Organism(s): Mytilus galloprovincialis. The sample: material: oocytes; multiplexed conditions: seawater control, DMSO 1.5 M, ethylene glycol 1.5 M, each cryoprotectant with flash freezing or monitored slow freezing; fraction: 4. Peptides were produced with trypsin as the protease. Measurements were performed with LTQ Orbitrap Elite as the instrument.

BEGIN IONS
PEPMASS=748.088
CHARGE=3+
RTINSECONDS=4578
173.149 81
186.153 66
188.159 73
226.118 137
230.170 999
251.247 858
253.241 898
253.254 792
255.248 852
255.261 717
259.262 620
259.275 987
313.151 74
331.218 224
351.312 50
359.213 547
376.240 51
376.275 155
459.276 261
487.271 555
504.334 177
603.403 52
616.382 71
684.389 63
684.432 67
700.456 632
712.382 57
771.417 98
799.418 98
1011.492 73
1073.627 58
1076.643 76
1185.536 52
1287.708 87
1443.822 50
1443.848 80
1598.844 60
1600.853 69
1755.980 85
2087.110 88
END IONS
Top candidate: (tmt)-EQPQSPDACK(tmt)PVQK(tmt)
Certainty: confident
Modified residues: a TMT 6/10/11-plex tag on the N-terminus, a TMT 6/10/11-plex tag on K10 and a TMT 6/10/11-plex tag on K14 | Chemical formula: C89[13C]12H167N22[15N]3O29S | Explained intensity: 39% | Cleavages seen: 10 of 13 | Taxon: Mytilus galloprovincialis | Order taken from the database: P3-Q4, P6-D7, A8-C9
Peak assignments: 230.170 tag ion, 700.456 y4, 487.271 b2, 359.213 b1, 459.276 a2, 331.218 a1, 504.334 y2, 376.275 y1, 799.418 b5, 771.417 a5, 1755.980 y12, 1443.848 y9, 313.151 int PQS, 1011.492 b7, 616.382 y7^2, 684.389 a4, 712.382 b4, 1185.536 b9, 603.403 y3